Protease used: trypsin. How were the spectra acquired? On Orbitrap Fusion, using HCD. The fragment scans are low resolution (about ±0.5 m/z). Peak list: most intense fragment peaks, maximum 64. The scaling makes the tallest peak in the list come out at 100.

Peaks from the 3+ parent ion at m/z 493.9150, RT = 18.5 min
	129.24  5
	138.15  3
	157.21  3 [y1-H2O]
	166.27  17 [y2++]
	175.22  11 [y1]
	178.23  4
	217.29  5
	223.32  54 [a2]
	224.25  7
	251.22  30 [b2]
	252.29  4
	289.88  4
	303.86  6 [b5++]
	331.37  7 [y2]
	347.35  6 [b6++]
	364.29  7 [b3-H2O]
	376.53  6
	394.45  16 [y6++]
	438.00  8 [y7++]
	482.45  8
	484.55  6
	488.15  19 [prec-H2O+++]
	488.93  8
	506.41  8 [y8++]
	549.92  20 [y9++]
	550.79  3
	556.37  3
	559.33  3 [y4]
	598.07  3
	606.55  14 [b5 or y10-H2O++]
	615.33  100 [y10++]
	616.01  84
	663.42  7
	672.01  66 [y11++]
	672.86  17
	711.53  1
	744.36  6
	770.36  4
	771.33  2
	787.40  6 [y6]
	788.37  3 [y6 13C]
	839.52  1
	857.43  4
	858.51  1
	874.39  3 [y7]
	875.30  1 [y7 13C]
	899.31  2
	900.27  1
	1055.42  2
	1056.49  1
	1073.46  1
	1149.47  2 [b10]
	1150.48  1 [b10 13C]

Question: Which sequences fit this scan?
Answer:
1. HIMSHSPMVERR (prob. 99%)